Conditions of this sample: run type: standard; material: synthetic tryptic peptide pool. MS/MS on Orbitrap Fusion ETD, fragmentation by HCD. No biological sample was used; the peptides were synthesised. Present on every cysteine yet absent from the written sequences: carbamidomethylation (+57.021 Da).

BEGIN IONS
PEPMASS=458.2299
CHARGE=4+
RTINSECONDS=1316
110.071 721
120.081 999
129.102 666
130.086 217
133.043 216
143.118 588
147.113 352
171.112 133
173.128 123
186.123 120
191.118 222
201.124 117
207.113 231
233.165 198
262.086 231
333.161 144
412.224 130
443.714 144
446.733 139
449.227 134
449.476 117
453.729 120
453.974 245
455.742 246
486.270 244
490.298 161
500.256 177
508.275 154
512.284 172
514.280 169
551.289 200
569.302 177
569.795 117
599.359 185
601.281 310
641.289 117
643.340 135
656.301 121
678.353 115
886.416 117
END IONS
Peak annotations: 147.11 -> y1, 486.27 -> y4, 599.36 -> y5, 412.22 -> y7^2, 455.74 -> y8^2, 512.28 -> y9^2, 569.30 -> y10^2, 678.35 -> y12^2, 514.28 -> y14^3, 129.10 -> y1-H2O, 130.09 -> y1-NH3, 446.73 -> y8-H2O^2, 262.09 -> a2, 453.73 -> parent-H2O^4, 453.97 -> parent-NH3^4, 173.13 -> IS-CO internal, 186.12 -> GK internal, 201.12 -> IS internal, 333.16 -> AFN internal, 110.07 -> immonium H, 120.08 -> immonium F, 133.04 -> immonium C(cam), 569.80 -> y10^2 isotope
Proposed sequence: ECGKAFNISSHLTTHK
How sure: tentative, 50%
Runners-up: ECGKAFNLSSHLTTHK, tentative, 50%
Mass alone cannot separate the I and L versions.
Neutral mass: 1828.890 Da